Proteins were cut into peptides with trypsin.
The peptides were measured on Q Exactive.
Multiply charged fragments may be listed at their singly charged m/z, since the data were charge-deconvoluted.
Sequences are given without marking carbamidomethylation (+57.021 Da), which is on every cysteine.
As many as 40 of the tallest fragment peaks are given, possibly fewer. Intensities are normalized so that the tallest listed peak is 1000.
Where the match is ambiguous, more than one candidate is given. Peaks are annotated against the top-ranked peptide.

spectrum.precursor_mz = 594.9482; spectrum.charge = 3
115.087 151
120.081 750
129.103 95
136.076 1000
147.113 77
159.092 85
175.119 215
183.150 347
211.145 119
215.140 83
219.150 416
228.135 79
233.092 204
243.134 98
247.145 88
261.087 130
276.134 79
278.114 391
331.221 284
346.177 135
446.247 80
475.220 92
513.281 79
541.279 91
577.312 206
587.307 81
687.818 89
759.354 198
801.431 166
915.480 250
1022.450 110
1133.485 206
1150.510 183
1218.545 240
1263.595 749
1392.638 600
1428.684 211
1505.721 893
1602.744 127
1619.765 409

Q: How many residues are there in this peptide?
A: Number of residues: 14.

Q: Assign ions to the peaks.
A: 136.076 -> imm. Y | 175.119 -> y1 | 215.140 -> int LE-CO | 228.135 -> int NL | 243.134 -> int LE | 261.087 -> b2-NH3 | 278.114 -> b2 | 331.221 -> y2 | 446.247 -> y3 | 687.818 -> y11-H2O++ | 1022.450 -> y8 | 1133.485 -> y9-NH3 | 1150.510 -> y9 | 1263.595 -> y10 | 1392.638 -> y11 | 1505.721 -> y12 | 1602.744 -> y13-NH3 | 1619.765 -> y13

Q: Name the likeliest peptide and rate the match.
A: YNLEIQCGMIDDRR
P(correct): 99%